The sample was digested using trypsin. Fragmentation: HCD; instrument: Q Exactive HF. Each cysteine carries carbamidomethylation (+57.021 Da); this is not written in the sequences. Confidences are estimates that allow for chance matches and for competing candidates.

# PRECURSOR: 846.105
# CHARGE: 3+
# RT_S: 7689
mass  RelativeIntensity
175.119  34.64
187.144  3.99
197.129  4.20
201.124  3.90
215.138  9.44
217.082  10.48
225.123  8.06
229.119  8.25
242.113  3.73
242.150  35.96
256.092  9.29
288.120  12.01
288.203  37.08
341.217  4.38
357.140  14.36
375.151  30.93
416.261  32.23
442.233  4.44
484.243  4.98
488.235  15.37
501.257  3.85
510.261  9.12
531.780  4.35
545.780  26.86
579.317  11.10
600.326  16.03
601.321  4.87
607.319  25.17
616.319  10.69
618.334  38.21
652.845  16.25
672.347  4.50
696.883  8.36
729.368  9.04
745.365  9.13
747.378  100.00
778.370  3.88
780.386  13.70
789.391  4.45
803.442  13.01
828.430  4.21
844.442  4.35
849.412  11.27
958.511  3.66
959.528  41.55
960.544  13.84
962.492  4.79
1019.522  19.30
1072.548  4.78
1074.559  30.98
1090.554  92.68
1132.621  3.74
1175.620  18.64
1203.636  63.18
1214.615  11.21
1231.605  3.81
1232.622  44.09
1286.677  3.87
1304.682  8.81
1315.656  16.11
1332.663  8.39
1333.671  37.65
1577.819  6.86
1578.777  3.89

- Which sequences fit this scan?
  LQVEHPVSEAITGTDLVEW[+15.9949]QLR (confidence 0.90)

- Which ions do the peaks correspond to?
  175.119 is y1, 288.203 is y2, 416.261 is y3, 618.334 is y4, 747.378 is y5, 959.528 is y7, 1074.559 is y8, 1175.620 is y9, 1232.622 is y10, 1333.671 is y11, 242.150 is b2, 341.217 is b3, 607.319 is b5, 803.442 is b7, 1019.522 is b9, 510.261 is b9 2+, 1090.554 is b10, 545.780 is b10 2+, 1203.636 is b11, 1304.682 is b12, 652.845 is b12 2+, 789.391 is b15 2+, 600.326 is y4-H2O, 729.368 is y5-H2O, 828.430 is y6-H2O, 1214.615 is y10-H2O, 1315.656 is y11-H2O, 225.123 is b2-NH3, 501.257 is b9-H2O 2+, 1072.548 is b10-H2O, 1286.677 is b12-H2O, 672.347 is b13-H2O 2+, 780.386 is b15-H2O 2+, 187.144 is int(IT-CO), 197.129 is int(PV), 201.124 is int(VE-CO), 215.138 is int(IT), 217.082 is int(SE), 229.119 is int(VE), 288.120 is int(SEA), 375.151 is int(TGTD), 484.243 is int(PVSEA)

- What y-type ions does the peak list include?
  y1, y2, y3, y4, y5, y7, y8, y9, y10 and y11.